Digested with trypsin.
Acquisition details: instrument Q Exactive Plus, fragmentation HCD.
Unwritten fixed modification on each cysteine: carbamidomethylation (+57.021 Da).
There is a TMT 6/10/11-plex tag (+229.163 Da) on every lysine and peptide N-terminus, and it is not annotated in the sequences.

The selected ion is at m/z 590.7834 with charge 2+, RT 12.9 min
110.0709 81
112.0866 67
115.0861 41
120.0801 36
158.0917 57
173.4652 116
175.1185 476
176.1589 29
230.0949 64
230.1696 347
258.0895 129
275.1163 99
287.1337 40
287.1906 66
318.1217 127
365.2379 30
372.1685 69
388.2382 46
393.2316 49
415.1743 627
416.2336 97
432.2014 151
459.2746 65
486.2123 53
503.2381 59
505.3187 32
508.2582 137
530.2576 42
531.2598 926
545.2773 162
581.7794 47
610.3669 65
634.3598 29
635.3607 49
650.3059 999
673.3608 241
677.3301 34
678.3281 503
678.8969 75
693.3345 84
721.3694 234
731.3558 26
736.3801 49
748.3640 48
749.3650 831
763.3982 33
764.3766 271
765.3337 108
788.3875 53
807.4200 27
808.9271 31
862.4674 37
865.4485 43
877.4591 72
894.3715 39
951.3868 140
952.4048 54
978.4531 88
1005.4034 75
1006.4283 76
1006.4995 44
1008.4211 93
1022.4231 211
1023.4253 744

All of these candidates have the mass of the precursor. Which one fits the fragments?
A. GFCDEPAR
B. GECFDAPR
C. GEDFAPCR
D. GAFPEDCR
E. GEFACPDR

Candidate C, GEDFAPCR.

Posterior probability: 99%
Peaks accounted for:
| m/z | ion |
|---|---|
| 650.3059 | y5 |
| 531.2598 | b3 |
| 749.3650 | b5 |
| 415.1743 | y3-NH3 |
| 678.3281 | b4 |
| 175.1185 | y1 |
| 230.1696 | tag ion |
| 721.3694 | a5 |
| 432.2014 | y3 |
| 258.0895 | PC internal |
| 318.1217 | y2-NH3 |
| 765.3337 | y6 |
| 416.2336 | b2 |
| 112.0866 | imm R-NH3 |
| 287.1906 | b1 |
| 230.0949 | PC-CO internal |
| 503.2381 | y4 |
| 158.0917 | y1-NH3 |
| 486.2123 | y4-NH3 |
| 581.7794 | p-H2O^2+ |
| 388.2382 | a2 |
| 894.3715 | y7 |
| 120.0801 | imm F |
| 731.3558 | b5-H2O |
Apparently also in the isolation window: YDGAGAIER, charge 2, m/z 590.81; its peaks: b2 508.2582, y7 673.3608, b5 693.3345, b6 764.3766, y8 788.3875, b7 877.4591, b8 1006.4995